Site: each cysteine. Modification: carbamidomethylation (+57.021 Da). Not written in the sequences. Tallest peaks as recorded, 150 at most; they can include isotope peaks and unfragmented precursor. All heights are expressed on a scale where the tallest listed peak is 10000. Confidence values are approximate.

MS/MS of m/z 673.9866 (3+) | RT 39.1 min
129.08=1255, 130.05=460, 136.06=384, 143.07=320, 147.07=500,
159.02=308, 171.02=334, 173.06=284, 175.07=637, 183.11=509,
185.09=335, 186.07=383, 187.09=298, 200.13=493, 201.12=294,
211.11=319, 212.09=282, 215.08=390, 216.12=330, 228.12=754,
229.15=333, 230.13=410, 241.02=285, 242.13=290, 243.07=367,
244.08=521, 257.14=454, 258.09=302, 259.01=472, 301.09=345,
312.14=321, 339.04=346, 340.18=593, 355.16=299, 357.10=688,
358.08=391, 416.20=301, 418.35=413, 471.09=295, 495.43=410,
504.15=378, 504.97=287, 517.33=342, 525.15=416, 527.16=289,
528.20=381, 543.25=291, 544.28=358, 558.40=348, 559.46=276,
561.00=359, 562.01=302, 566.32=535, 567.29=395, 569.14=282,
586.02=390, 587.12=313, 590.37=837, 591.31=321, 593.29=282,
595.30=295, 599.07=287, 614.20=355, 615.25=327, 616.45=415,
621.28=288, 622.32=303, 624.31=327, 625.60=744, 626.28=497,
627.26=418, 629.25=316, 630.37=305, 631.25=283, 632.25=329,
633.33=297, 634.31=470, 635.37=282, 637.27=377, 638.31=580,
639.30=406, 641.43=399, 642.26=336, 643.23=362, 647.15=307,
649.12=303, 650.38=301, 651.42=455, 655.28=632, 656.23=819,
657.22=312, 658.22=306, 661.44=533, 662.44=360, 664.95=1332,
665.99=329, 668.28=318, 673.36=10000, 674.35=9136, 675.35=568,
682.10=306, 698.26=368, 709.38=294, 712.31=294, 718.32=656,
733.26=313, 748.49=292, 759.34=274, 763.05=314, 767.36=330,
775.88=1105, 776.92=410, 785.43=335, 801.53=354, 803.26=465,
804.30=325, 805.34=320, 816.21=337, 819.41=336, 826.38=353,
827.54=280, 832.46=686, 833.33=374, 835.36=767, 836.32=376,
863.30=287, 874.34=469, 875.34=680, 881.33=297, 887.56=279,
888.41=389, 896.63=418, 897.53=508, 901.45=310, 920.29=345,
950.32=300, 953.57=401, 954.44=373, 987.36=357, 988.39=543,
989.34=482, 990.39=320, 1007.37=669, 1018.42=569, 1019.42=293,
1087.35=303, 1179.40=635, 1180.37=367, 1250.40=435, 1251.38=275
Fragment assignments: y1 (175.07); y3 (416.20); y4 (517.33); y7 (835.36); y7++ (418.35); y8 (950.32); y9 (1007.37); y9++ (504.15); y11 (1179.40); y11++ (590.37); y12 (1250.40); y12++ (625.60); y13++ (661.44); y14++ (718.32); y15++ (775.88); y16++ (832.46); b2 (228.12); b3 (357.10); b12++ (593.29); b16++ (803.26); a2 (200.13); y7 13C (836.32); y11 13C (1180.37); y12 13C (1251.38)
Likeliest peptide: LNELDNAAGDGDCGTTLKR (near certain)
Modified residues: only the fixed ones; Calculated mass: 2018.9327 Da; Precursor mass error: +2.6 ppm; Intensity explained: 16%; Protein match: Triokinase/FMN cyclase (A0A913WZY8); Location: 405-423; Organism: Exaiptasia diaphana

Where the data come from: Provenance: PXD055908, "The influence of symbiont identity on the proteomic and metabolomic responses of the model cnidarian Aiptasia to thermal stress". Sample origin: Exaiptasia diaphana. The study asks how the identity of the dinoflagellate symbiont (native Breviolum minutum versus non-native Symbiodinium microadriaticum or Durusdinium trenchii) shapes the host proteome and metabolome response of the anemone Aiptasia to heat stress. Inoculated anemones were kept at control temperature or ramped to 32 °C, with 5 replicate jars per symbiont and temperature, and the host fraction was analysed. Sample conditions: material: host tissue fraction (symbionts removed). Enzymatic digestion was performed using trypsin. Acquisition details: instrument Orbitrap Fusion Lumos, fragmentation HCD. Fragments were measured at unit resolution, so match them within 0.5 m/z.